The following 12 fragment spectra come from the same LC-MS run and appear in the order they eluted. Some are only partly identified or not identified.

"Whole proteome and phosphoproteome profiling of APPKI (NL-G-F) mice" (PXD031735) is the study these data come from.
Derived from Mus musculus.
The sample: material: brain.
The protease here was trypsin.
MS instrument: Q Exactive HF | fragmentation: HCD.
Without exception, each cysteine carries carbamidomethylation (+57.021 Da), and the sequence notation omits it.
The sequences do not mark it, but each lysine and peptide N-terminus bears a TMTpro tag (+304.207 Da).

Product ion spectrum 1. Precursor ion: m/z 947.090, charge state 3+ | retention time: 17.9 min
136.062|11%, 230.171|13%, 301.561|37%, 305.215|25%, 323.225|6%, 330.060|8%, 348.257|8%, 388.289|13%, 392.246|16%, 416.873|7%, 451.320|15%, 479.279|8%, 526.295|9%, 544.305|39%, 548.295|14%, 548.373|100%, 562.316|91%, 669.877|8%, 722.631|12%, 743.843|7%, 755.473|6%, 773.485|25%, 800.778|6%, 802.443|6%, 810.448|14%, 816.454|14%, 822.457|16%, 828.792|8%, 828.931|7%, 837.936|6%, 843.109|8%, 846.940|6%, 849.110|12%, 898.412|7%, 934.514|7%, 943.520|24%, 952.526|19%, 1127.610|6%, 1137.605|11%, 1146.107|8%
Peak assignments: 305.215 tag ion, 392.246 b1, 451.320 y1, 479.279 b2, 548.373 y2, 562.316 b3-H3PO4, 755.473 y4-H2O, 773.485 y4, 1127.610 b8-H3PO4
Leading candidate: SST(+79.97)PPRQSPS(+79.97)RSS(+79.97)S(+79.97)PQPK (very low); or SST(+79.97)PPRQSPS(+79.97)RS(+79.97)SS(+79.97)PQPK (very low); or SST(+79.97)PPRQSPSRS(+79.97)S(+79.97)S(+79.97)PQPK (very low)

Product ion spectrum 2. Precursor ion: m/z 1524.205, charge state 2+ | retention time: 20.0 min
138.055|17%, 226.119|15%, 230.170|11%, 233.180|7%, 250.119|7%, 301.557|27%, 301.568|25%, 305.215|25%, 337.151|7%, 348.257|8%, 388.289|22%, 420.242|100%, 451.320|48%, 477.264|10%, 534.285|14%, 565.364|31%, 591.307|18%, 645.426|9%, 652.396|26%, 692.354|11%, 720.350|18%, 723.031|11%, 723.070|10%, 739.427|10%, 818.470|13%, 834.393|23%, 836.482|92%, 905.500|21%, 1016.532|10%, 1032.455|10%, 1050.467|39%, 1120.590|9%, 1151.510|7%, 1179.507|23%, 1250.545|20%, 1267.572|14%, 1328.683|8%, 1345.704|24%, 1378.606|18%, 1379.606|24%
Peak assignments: 226.119 int. QP, 305.215 tag ion, 420.242 b1, 451.320 y1, 477.264 b2, 534.285 b3, 565.364 y2, 591.307 b4, 652.396 y3, 692.354 a5, 720.350 b5, 739.427 y4, 818.470 y5-H2O, 834.393 b6, 836.482 y5, 905.500 y6-H3PO4, 1032.455 b8-H2O, 1050.467 b8, 1120.590 y8-H3PO4, 1151.510 a9, 1179.507 b9, 1250.545 b10, 1345.704 y10-H3PO4, 1378.606 b11, 1379.606 b11 isotope
Leading candidate: DGGGENTDEAQPQPQSQS(+79.97)PSSNK isolated at M+1 (very high)
Chemical formula: C108[13C]14H195N32[15N]4O52P

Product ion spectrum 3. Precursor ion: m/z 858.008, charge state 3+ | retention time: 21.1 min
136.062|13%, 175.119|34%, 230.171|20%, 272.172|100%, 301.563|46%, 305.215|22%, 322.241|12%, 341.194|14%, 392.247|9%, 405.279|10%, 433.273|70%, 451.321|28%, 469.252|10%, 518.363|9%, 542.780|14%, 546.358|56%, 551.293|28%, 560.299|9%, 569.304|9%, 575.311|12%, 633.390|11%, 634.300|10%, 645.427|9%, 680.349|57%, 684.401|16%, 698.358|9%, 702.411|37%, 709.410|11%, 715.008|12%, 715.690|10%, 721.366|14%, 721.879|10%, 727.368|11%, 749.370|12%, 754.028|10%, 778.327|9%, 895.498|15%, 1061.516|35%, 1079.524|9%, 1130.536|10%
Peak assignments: 175.119 y1, 272.172 y2, 305.215 tag ion, 341.194 y3-H3PO4, 405.279 a1, 433.273 b1, 469.252 y4-H3PO4, 518.363 a2, 546.358 b2, 633.390 b3, 680.349 y6-H3PO4, 702.411 b4-H3PO4, 778.327 y6, 1130.536 b7-H2O
Leading candidate: QLSS(+79.97)PNHS(+79.97)PSQS(+79.97)PNQS(+79.97)PR (low); or QLSS(+79.97)PNHSPS(+79.97)QS(+79.97)PNQS(+79.97)PR (very low); or QLSSPNHS(+79.97)PS(+79.97)QS(+79.97)PNQS(+79.97)PR (very low); or QLSS(+79.97)PNHS(+79.97)PS(+79.97)QSPNQS(+79.97)PR (very low)

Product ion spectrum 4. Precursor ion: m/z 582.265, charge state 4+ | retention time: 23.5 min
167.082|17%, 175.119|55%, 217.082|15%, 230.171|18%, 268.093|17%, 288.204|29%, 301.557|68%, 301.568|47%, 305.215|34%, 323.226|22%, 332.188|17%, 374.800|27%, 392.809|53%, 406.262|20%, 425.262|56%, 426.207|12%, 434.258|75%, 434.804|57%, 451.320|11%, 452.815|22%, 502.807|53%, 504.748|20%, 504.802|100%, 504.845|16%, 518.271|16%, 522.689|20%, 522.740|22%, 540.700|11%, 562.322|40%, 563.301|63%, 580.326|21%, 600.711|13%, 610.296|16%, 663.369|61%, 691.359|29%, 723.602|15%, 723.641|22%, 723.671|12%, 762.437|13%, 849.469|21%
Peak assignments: 175.119 y1, 217.082 int. TD, 288.204 y2, 305.215 tag ion, 332.188 y5 2+, 406.262 a1, 425.262 y3, 434.258 b1, 518.271 y9 2+, 562.322 y4, 563.301 b2, 610.296 y11-H3PO4 2+, 663.369 y5, 691.359 b3, 762.437 y6, 849.469 y7
Leading candidate: EEQTDTS(+79.97)DGESVTHHIR isolated at M+1 (moderate); or EEQT(+79.97)DTSDGESVTHHIR isolated at M+1 (very low); or EEQTDT(+79.97)SDGESVTHHIR isolated at M+1 (very low)

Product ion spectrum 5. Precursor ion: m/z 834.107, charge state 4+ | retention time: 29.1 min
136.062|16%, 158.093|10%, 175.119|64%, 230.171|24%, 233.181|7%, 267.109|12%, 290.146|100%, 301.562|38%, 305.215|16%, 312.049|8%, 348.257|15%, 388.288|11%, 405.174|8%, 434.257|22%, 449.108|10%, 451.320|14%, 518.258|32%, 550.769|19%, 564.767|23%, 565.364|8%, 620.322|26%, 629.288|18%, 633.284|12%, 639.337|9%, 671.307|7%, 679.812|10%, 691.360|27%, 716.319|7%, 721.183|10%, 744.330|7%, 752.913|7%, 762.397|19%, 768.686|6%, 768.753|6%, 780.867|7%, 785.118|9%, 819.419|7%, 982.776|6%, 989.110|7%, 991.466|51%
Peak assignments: 158.093 y1-NH3, 175.119 y1, 267.109 int. HE, 290.146 y2, 305.215 tag ion, 405.174 y3, 434.257 b1, 518.258 y4, 564.767 b9 2+, 620.322 b3, 629.288 b10 2+, 633.284 y5, 639.337 y8-H3PO4 2+, 679.812 b11 2+, 691.360 b4, 716.319 y6-H3PO4, 744.330 b12 2+, 762.397 b5, 819.419 b6, 991.466 b8
Leading candidate: EGEAAGGDHETESTS(+79.97)DKET(+79.97)DIDDR isolated at M+1 (very low); or EGEAAGGDHETES(+79.97)TSDKET(+79.97)DIDDR isolated at M+1 (very low); or EGEAAGGDHETEST(+79.97)SDKET(+79.97)DIDDR isolated at M+1 (very low)

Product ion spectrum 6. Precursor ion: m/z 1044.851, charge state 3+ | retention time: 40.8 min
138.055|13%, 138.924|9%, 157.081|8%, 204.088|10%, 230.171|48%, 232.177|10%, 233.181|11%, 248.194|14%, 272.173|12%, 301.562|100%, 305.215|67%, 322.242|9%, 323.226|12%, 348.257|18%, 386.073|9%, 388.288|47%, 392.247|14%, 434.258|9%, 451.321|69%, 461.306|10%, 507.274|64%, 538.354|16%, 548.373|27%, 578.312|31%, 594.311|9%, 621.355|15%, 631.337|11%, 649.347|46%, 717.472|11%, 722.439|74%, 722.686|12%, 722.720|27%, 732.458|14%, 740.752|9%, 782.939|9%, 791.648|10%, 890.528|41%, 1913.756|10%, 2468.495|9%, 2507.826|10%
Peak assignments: 305.215 tag ion, 392.247 b1, 451.321 y1, 507.274 b2, 538.354 y2, 578.312 b3, 621.355 a4, 631.337 b4-H2O, 649.347 b4, 722.439 y4, 890.528 y6
Leading candidate: SDAAPAAS(+79.97)DSKPSS(+79.97)AEPAPSSK isolated at M+2 (very low); or SDAAPAAS(+79.97)DSKPS(+79.97)SAEPAPSSK isolated at M+2 (very low); or SDAAPAASDS(+79.97)KPSS(+79.97)AEPAPSSK isolated at M+2 (very low); or SDAAPAASDS(+79.97)KPS(+79.97)SAEPAPSSK isolated at M+2 (very low)

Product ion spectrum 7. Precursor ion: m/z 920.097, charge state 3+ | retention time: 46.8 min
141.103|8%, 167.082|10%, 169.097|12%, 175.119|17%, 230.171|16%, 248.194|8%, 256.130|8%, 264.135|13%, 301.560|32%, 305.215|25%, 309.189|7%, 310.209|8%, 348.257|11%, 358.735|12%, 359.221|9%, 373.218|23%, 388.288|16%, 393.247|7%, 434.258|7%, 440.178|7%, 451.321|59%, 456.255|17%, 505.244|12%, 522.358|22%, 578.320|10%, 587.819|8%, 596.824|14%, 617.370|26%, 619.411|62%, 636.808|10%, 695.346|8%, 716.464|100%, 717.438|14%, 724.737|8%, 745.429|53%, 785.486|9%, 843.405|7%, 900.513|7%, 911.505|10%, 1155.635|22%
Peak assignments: 141.103 int. PA-CO, 169.097 int. PA, 256.130 int. PAS, 305.215 tag ion, 309.189 b3-H3PO4 2+, 310.209 y3 2+, 358.735 y4 2+, 373.218 b4-H3PO4 2+, 393.247 y5-H3PO4 2+, 451.321 y1, 505.244 b6-H3PO4 2+, 522.358 y2, 578.320 y9-H3PO4 2+, 617.370 b3-H3PO4, 619.411 y3, 716.464 y4, 745.429 b4-H3PO4, 785.486 y5-H3PO4, 843.405 b4, 900.513 y6-H3PO4, 1155.635 y9-H3PO4
Leading candidate: RSS(+79.97)QPS(+79.97)PTTVPASDS(+79.97)PPAK (low); or RS(+79.97)SQPS(+79.97)PTTVPASDS(+79.97)PPAK (low)

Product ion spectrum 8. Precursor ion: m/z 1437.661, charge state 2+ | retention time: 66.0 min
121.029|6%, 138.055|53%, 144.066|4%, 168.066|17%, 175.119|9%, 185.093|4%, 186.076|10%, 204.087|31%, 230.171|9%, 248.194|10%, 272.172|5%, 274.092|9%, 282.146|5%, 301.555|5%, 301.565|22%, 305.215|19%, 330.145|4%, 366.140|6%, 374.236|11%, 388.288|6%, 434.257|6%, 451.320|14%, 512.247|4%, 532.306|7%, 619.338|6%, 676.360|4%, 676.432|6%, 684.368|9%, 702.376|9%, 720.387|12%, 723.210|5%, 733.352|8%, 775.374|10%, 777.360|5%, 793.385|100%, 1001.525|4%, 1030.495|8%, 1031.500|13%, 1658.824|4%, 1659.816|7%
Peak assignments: 175.119 y1, 282.146 int. PPS, 305.215 tag ion, 512.247 y4, 532.306 b3-H3PO4, 619.338 b4-H3PO4, 720.387 b5-H3PO4, 775.374 y7-H2O, 793.385 y7, 1030.495 y10-H3PO4, 1031.500 y10-H3PO4 isotope
Leading candidate: S(+79.97)GTSTPTTPGSTAITPGT(+79.97)PPSYSSR isolated at M+2 (low); or SGT(+79.97)STPTTPGSTAITPGT(+79.97)PPSYSSR isolated at M+2 (very low); or S(+79.97)GTSTPTTPGSTAITPGTPPS(+79.97)YSSR isolated at M+2 (very low)

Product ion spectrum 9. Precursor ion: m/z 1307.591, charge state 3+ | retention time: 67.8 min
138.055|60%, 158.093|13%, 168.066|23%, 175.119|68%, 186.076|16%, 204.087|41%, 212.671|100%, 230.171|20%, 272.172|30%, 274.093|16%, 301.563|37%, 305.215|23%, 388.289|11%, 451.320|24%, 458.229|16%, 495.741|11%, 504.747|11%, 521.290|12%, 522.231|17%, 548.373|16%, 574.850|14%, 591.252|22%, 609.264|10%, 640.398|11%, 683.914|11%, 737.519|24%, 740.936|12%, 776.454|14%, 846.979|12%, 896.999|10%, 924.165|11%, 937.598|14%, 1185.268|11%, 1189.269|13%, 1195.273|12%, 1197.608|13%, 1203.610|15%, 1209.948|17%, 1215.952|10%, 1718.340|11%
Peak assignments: 158.093 y1-NH3, 175.119 y1, 305.215 tag ion, 504.747 y9-H3PO4 2+, 522.231 y4-H3PO4, 574.850 b6-H2O 2+, 609.264 y5-H3PO4, 640.398 b7 2+, 683.914 b8 2+, 737.519 b1, 740.936 b9 2+, 776.454 b10 2+, 846.979 b12-NH3 2+, 937.598 b3
Leading candidate: KAEGATLSNATGAVES(+79.97)TS(+79.97)QAGDRGSVSS(+79.97)YDR (very low); or KAEGATLSNAT(+79.97)GAVESTS(+79.97)QAGDRGSVSS(+79.97)YDR (very low); or KAEGATLSNAT(+79.97)GAVES(+79.97)TSQAGDRGSVSS(+79.97)YDR (very low); or KAEGATLSNATGAVEST(+79.97)S(+79.97)QAGDRGSVSS(+79.97)YDR (very low)

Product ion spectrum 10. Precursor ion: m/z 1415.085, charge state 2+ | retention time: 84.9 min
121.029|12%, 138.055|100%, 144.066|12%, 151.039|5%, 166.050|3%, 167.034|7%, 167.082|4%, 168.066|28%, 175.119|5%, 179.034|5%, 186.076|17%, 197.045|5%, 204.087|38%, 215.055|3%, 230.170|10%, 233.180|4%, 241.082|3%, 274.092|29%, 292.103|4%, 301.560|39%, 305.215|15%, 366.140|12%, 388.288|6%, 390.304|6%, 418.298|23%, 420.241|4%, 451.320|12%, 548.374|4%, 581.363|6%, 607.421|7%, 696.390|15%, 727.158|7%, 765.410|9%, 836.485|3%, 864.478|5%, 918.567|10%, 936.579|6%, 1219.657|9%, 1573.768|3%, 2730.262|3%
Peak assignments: 305.215 tag ion, 390.304 a1, 418.298 b1, 451.320 y1, 581.363 b2, 607.421 y2, 696.390 b3, 765.410 b4-H3PO4, 864.478 b5-H3PO4, 918.567 y5-H3PO4, 1219.657 y8-H3PO4
Leading candidate: LYDS(+79.97)VS(+79.97)S(+79.97)TDGEDS(+79.97)LERK (very low); or LYDS(+79.97)VS(+79.97)ST(+79.97)DGEDS(+79.97)LERK (very low); or LYDS(+79.97)VSS(+79.97)T(+79.97)DGEDS(+79.97)LERK (very low); or LYDS(+79.97)VS(+79.97)S(+79.97)T(+79.97)DGEDSLERK (very low)

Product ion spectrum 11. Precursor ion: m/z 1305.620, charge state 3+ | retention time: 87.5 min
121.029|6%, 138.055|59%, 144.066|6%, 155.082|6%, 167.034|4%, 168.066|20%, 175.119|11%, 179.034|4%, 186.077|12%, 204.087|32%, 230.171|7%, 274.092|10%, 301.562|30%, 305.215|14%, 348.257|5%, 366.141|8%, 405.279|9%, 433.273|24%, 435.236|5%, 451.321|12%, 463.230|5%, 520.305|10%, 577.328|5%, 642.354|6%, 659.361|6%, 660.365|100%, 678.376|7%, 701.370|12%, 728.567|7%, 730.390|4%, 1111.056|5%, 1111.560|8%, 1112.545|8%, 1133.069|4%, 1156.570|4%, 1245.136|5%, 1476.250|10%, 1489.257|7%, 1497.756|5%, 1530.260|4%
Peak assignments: 175.119 y1, 305.215 tag ion, 405.279 a1, 433.273 b1, 520.305 b2, 577.328 b3, 660.365 b4-H3PO4, 701.370 y7, 1133.069 y25-H3PO4 2+, 1156.570 y12-H3PO4
Leading candidate: QSGT(+79.97)PPGM(+15.99)GAPGIPGASIVGGAGGREPSTTS(+79.97)GGGQLNR isolated at M+1 (very low); or QSGT(+79.97)PPGM(+15.99)GAPGIPGASIVGGAGGREPS(+79.97)TTSGGGQLNR isolated at M+1 (very low); or QSGT(+79.97)PPGM(+15.99)GAPGIPGASIVGGAGGREPST(+79.97)TSGGGQLNR isolated at M+1 (very low); or QSGT(+79.97)PPGM(+15.99)GAPGIPGASIVGGAGGREPSTT(+79.97)SGGGQLNR isolated at M+1 (very low)

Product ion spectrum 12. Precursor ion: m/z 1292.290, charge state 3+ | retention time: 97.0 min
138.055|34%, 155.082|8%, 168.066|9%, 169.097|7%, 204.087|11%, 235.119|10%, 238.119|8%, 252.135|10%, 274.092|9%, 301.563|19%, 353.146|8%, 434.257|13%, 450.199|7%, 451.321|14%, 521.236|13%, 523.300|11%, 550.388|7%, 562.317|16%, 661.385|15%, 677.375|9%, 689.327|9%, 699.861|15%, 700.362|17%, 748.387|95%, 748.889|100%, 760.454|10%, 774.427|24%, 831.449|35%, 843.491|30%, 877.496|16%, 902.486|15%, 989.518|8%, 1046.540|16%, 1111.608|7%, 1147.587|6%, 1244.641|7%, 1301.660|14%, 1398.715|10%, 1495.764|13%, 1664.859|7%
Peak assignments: 155.082 int. PG, 169.097 int. PA, 252.135 int. PPG, 434.257 b1, 523.300 y5, 562.317 b2, 661.385 b3, 677.375 y7, 699.861 y16 2+, 700.362 y16 2+ isotope, 748.387 y17 2+, 748.889 y17 2+ isotope, 760.454 b4, 774.427 y8, 831.449 y9, 843.491 b5-H3PO4, 902.486 y10, 989.518 y11, 1046.540 y12, 1147.587 y13, 1244.641 y14, 1301.660 y15, 1398.715 y16, 1495.764 y17
Leading candidate: EQVVT(+79.97)PPAASDIPADS(+79.97)PAPAPPGPTGSAGPPGPPGPR isolated at M+1 (moderate); or EQVVT(+79.97)PPAAS(+79.97)DIPADSPAPAPPGPTGSAGPPGPPGPR isolated at M+1 (very low)